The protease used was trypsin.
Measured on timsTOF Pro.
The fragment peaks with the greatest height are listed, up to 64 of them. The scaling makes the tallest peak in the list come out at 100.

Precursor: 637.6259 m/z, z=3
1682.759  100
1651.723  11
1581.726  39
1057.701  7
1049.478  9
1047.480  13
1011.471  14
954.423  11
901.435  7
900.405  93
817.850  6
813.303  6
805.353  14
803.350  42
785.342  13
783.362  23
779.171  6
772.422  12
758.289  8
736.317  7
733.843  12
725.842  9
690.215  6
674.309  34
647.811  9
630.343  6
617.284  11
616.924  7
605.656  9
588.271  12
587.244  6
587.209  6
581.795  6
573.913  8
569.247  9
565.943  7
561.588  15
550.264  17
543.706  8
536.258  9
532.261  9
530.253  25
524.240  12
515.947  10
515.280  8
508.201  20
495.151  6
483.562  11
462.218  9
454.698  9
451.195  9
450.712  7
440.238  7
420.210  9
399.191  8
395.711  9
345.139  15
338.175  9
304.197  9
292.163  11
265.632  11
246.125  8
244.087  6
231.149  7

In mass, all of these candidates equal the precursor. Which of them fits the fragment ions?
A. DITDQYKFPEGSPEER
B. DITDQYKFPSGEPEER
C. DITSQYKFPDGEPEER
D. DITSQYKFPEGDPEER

A fits best. Matches among the b and y ions: 15 for A, 12 for B, 4 for C and 4 for D.

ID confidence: 99%
Fragment ions:
mz,ion
530.25,y4
265.63,y4 2+
617.28,y5
674.31,y6
803.35,y7
900.41,y8
450.71,y8 2+
1047.48,y9
524.24,y9 2+
733.84,y12 2+
1581.73,y13
1682.76,y14
736.32,b6
1011.47,b8
647.81,b11 2+
785.34,y7-H2O
292.16,int. YK
345.14,int. TDQ
508.20,int. TDQY